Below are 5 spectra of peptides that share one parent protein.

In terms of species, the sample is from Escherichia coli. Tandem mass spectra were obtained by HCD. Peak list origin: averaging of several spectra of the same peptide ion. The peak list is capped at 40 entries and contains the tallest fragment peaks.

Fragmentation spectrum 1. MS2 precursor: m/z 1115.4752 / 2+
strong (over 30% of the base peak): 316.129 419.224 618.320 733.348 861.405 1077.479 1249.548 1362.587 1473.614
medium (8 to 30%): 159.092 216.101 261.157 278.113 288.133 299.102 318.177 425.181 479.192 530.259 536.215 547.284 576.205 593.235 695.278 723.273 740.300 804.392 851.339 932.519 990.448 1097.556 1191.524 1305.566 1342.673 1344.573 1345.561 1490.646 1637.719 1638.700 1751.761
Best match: WEYNFQGNNSEGADAQTGNK 0.99
Marked peaks:
  1362.587 y14
  861.405 y9
  316.129 b2
  618.320 y6
  419.224 y4
  733.348 y7
  1077.479 y11
  1473.614 y15-NH3
  1490.646 y15
  1637.719 y16
  318.177 y3
  1191.524 y12
  159.092 imm(W)
  990.448 y10
  278.113 int. YN
  547.284 y5
  740.300 b5
  1345.561 y14-NH3
  1305.566 y13
  479.192 b3
  1751.761 y17
  288.133 a2
  425.181 int. YNF
  593.235 b4
  1638.700 y16 isotope
  576.205 b4-NH3
  804.392 y8
  1344.573 y14-H2O
  530.259 y5-NH3
  851.339 b6-NH3
  261.157 y2
  723.273 b5-NH3

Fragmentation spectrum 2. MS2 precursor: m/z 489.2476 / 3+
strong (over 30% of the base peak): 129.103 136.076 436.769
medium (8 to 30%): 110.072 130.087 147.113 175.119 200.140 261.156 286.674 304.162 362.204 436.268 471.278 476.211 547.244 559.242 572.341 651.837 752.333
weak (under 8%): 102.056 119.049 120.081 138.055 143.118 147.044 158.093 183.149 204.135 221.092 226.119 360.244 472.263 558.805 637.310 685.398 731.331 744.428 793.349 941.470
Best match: YGETRN[+0.9840]ATPITNK 0.99
Marked peaks:
  136.076 imm(Y)
  129.103 y1-H2O
  147.113 y1
  651.837 y12²⁺
  130.087 y1-NH3
  572.341 y5
  362.204 y3
  261.156 y2
  286.674 y5²⁺
  744.428 y7
  221.092 b2
  793.349 b7
  102.056 imm(E)
  558.805 y10²⁺

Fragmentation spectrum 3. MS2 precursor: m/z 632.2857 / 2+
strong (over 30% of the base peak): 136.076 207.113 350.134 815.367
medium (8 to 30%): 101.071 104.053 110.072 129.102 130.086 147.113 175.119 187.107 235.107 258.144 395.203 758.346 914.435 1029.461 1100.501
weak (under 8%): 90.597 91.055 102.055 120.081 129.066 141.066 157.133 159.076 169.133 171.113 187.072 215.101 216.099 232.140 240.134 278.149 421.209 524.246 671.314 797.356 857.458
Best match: YADVGSFD[+14.0157]YGR 0.99
Marked peaks:
  136.076 imm(Y)
  815.367 y7
  207.113 a2
  350.134 b3
  235.107 b2
  1029.461 y9
  187.107 int. DV-CO
  914.435 y8
  758.346 y6
  175.119 y1
  395.203 y3
  1100.501 y10
  671.314 y5
  120.081 imm(F)
  524.246 y4
  187.072 int. AD
  232.140 y2
  159.076 int. AD-CO
  797.356 y7-H2O
  215.101 int. DV

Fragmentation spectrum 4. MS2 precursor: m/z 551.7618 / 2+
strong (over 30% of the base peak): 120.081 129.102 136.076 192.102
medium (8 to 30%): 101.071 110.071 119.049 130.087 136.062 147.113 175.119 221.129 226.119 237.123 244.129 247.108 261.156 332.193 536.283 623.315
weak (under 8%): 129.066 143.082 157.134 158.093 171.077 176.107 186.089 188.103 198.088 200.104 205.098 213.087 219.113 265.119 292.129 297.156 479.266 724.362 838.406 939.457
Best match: F[+15.9949]TNTSGFANK 0.99
Marked peaks:
  136.076 a1
  129.102 y1-H2O
  120.081 imm(F)
  147.113 y1
  237.123 a2
  261.156 y2
  130.087 y1-NH3
  332.193 y3
  623.315 y6
  536.283 y5
  244.129 y2-NH3
  247.108 b2-H2O
  292.129 int. SGF
  724.362 y7
  265.119 b2
  205.098 int. GF
  838.406 y8
  186.089 int. AN
  219.113 int. FA
  158.093 int. AN-CO
  939.457 y9
  479.266 y4

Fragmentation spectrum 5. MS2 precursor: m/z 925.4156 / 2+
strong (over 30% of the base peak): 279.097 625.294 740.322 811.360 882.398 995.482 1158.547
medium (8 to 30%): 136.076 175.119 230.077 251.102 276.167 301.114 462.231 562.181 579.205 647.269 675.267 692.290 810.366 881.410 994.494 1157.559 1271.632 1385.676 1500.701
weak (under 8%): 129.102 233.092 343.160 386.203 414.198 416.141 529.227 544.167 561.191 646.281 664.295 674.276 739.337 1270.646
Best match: YDAN[+0.9840]NIYLAAN[+0.9840]YGETR 0.95; or YDANN[+0.9840]IYLAAN[+0.9840]YGETR 0.05
Marked peaks under the best match:
  1158.547 y10
  625.294 y5
  882.398 y8
  995.482 y9
  811.360 y7
  740.322 y6
  279.097 b2
  1271.632 y11
  136.076 imm(Y)
  276.167 y2
  462.231 y4
  301.114 int. AN[+0.9840]N
  562.181 b5-NH3
  579.205 b5
  692.290 b6
  230.077 int. N[+0.9840]N
  1500.701 y13
  251.102 a2
  1385.676 y12
  175.119 y1
  675.267 b6-NH3
  343.160 int. N[+0.9840]NI
  561.191 b5-H2O
  414.198 int. AN[+0.9840]NI
  674.276 b6-H2O
  416.141 int. DAN[+0.9840]N
  664.295 a6

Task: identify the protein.
Outer membrane porin F (ompF, P02931).

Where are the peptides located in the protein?
WEYNFQGNNSEGADAQTGNK (83-102), YADVGSFDYGR (112-122), YDANNIYLAANYGETR (242-257), YGETRNATPITNK (253-265), FTNTSGFANK (266-275).

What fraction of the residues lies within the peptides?
65/362 residues (18%).